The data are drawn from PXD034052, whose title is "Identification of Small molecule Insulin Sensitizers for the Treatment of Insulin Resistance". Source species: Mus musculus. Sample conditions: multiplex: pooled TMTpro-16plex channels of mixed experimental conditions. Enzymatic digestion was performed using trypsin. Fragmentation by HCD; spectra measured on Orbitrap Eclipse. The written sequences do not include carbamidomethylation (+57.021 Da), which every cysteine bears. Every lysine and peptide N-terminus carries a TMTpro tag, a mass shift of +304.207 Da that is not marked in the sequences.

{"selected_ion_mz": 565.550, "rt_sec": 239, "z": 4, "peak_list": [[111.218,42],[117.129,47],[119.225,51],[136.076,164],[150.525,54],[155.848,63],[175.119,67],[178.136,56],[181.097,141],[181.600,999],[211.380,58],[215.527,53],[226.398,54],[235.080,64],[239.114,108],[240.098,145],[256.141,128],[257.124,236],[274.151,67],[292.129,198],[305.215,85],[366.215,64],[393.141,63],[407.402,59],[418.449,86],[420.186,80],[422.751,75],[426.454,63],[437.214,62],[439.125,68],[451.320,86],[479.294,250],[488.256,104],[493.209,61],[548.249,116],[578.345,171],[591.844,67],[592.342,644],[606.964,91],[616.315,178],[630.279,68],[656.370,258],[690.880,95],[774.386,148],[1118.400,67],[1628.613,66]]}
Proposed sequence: ARPSQLPEQSSSAQQNAR (0.90)
Elemental formula: C86[13C]7H156N30[15N]2O33
Backbone bonds with an ion: 8 of 17
Protein match: Isoform 2 of Kinesin-like protein KIF2A (Kif2a, P28740-2)
Position in protein: 90-107
Protein's organism: Mus musculus
Stretches of unproven order: A1-Q5, P7-E8, S12-A13, Q15-A17
Peak assignments:
175.119 y1
305.215 whole tag
422.751 b5²⁺
479.294 b6²⁺
488.256 y4
592.342 b8²⁺
616.315 y5
656.370 b9²⁺
690.880 b10-H2O²⁺
774.386 y7